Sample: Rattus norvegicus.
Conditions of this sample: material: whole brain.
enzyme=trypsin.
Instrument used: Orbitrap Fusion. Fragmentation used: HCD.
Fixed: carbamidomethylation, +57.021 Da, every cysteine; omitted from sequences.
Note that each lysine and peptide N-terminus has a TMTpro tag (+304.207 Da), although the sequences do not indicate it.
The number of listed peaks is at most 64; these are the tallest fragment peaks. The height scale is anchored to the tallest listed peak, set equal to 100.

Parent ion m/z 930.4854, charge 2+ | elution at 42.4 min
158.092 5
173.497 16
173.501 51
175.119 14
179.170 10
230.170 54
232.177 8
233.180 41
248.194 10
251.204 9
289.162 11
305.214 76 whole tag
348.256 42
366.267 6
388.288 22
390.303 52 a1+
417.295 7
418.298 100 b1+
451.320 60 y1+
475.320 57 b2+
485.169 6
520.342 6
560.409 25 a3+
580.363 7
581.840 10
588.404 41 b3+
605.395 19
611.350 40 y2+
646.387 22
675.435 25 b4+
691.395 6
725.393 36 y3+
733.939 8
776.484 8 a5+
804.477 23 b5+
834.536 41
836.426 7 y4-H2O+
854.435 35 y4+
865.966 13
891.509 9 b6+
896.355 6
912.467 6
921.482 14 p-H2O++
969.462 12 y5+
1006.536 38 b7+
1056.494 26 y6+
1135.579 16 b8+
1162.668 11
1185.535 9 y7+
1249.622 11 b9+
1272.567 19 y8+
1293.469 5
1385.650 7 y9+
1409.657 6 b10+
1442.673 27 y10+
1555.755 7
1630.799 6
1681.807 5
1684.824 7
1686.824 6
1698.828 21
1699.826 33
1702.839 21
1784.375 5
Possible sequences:
- LGLSESDENCK | high, 99%
Error: -1.6 ppm | Intensity explained: 57% | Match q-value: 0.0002 | Order not shown by the fragments: none